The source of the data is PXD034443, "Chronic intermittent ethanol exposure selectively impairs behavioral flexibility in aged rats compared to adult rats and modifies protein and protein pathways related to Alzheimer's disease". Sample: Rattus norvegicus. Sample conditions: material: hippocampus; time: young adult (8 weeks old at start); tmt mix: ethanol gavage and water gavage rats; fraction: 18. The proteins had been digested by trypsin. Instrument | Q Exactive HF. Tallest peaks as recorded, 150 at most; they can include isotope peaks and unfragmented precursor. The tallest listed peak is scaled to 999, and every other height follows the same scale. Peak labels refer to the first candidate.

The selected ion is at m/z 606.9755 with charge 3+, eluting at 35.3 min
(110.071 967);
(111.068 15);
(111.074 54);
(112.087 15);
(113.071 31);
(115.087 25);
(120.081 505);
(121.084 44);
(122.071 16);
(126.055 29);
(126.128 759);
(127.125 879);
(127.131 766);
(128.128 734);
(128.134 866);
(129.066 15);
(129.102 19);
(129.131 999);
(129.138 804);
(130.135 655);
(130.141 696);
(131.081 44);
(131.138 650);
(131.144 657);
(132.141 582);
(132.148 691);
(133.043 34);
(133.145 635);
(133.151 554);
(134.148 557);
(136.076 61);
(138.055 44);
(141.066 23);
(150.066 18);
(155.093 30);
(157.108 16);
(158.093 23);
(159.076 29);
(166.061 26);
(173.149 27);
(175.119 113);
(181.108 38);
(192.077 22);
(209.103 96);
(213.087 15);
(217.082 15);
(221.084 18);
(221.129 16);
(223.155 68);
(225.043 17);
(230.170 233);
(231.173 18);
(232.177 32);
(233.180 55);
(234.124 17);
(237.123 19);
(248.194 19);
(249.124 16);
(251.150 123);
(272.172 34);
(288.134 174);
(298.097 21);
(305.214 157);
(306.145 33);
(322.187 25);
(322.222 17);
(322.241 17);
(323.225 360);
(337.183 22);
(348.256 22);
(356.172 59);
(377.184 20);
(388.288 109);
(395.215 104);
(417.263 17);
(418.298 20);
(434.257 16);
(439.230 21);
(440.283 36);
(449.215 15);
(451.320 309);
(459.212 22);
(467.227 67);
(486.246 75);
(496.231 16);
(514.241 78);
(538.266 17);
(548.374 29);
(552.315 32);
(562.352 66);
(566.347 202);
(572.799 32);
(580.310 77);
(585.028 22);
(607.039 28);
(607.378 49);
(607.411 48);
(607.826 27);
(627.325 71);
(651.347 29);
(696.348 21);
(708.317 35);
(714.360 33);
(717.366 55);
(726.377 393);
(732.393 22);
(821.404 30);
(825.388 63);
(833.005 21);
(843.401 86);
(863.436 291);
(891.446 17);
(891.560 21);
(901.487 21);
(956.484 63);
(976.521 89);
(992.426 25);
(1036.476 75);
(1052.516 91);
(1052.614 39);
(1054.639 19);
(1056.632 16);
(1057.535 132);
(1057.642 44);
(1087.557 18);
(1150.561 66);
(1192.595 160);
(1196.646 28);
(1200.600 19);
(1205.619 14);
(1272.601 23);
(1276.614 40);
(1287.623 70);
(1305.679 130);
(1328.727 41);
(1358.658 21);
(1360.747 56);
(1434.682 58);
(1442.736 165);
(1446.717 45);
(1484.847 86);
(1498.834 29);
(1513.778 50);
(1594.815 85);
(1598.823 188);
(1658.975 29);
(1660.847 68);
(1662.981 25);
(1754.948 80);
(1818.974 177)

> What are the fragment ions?
451.320 -> y1, 566.347 -> y2, 726.377 -> y3, 863.436 -> y4, 976.521 -> y5, 1192.595 -> y7, 1305.679 -> y8, 1442.736 -> y9, 1513.778 -> y10, 1660.847 -> y11, 159.076 -> b2, 306.145 -> b3, 377.184 -> b4, 514.241 -> b5, 627.325 -> b6, 714.360 -> b7, 843.401 -> b8, 956.484 -> b9, 1087.557 -> y6-H2O, 141.066 -> b2-H2O, 288.134 -> b3-H2O, 496.231 -> b5-H2O, 696.348 -> b7-H2O, 825.388 -> b8-H2O, 538.266 -> b10-H2O++, 486.246 -> a5, 181.108 -> internal AH-CO, 209.103 -> internal AH, 217.082 -> internal SE, 221.129 -> internal TF-CO, 223.155 -> internal HL-CO, 249.124 -> internal TF, 251.150 -> internal HL, 298.097 -> internal HC(cam), 322.187 -> internal AHL, 356.172 -> internal FAH, 467.227 -> internal HLSE, 110.071 -> imm(H), 120.081 -> imm(F), 133.043 -> imm(C(cam)), 305.214 -> cleaved tag, 126.128 -> reporter, 127.125 -> reporter, 127.131 -> reporter, 128.128 -> reporter, 128.134 -> reporter, 129.131 -> reporter, 129.138 -> reporter, 130.135 -> reporter, 130.141 -> reporter, 131.138 -> reporter, 131.144 -> reporter, 132.141 -> reporter, 132.148 -> reporter, 133.145 -> reporter, 133.151 -> reporter, 134.148 -> reporter, 111.074 -> imm(H) isotope, 121.084 -> imm(F) isotope

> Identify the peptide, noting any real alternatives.
GTFAHLSELHC(cam)DK(tmtpro) (99%)

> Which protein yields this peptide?
Hemoglobin subunit beta-2 (P11517), residues 84 to 96 (not unique: other genes encoding it, 2).

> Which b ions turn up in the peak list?
b2, b3, b4, b5, b6, b7, b8 and b9.

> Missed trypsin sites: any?
Zero.